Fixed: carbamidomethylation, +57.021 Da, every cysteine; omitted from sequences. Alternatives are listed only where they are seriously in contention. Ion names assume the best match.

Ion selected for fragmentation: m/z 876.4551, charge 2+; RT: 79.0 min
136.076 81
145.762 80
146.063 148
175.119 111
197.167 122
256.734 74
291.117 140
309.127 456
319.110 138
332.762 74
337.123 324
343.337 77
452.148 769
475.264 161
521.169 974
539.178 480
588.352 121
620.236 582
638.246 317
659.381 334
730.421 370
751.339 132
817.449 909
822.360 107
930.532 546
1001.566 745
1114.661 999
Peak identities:
* 1114.661 = y11
* 521.169 = b4-H2O
* 817.449 = y8
* 452.148 = b3
* 1001.566 = y10
* 620.236 = b5-H2O
* 930.532 = y9
* 539.178 = b4
* 309.127 = a2
* 730.421 = y7
* 659.381 = y6
* 337.123 = b2
* 638.246 = b5
* 475.264 = y4
* 146.063 = a1
* 319.110 = b2-H2O
* 751.339 = b6
* 588.352 = y5
* 175.119 = y1
* 822.360 = b7
* 136.076 = immonium Y
Top hit: [Delta:H(2)C(2)]-M[Oxidation]YDSVLALSAALQATR
Confidence in the match: 0.90
Calculated mass: 1750.8924 Da
Precursor error: +1.9 ppm
Matched intensity: 94%
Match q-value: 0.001
Protein match: Claudin-7 (CLDN7, O95471)
Protein positions: 66-81
Organism: Homo sapiens

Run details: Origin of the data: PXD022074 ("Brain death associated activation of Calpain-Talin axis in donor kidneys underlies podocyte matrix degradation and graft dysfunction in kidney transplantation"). Sample organism: Homo sapiens. Conditions of this sample: run type: fraction series; material: kidney cortex biopsy, pooled; fraction: gel slice 21. Digestion was done with trypsin. The measurements were made on Q Exactive HF.